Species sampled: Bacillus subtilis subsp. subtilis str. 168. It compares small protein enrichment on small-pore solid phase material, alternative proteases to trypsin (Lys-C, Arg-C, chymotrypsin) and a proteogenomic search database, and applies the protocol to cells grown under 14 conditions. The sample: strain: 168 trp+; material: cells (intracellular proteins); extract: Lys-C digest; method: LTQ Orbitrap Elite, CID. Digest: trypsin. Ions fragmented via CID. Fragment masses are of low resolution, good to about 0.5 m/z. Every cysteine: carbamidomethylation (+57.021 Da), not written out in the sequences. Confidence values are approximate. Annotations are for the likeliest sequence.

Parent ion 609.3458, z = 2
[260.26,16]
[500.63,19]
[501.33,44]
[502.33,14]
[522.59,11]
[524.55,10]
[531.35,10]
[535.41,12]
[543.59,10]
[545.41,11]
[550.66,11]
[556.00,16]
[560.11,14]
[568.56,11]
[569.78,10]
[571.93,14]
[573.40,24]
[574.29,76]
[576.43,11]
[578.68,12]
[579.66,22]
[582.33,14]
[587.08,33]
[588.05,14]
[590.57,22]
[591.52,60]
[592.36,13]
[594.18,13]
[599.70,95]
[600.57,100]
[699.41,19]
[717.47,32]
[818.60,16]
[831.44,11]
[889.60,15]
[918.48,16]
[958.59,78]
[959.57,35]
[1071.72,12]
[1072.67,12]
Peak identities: 600.57: p-H2O++ | 958.59: b9+ | 501.33: b5+ | 959.57: b9+ isotope | 717.47: y6+ | 818.60: y7+ | 260.26: y2+ | 889.60: y8+ | 502.33: b5+ isotope | 560.11: y10++ | 582.33: b6-H2O+ | 1071.72: b10+ | 531.35: y4+
Peptide: VTQATVSRDIK, probability 0.99
Elemental formula: C51H92N16O18
Calculated mass: 1216.6776 Da
Share of listed intensity explained: 41%
Cleavages seen: 7 of 10
Taxon: Bacillus subtilis
Measured neutral mass: 1216.677 Da
Residues the ladder does not order: T2-Q3, V6-S7, R8-D9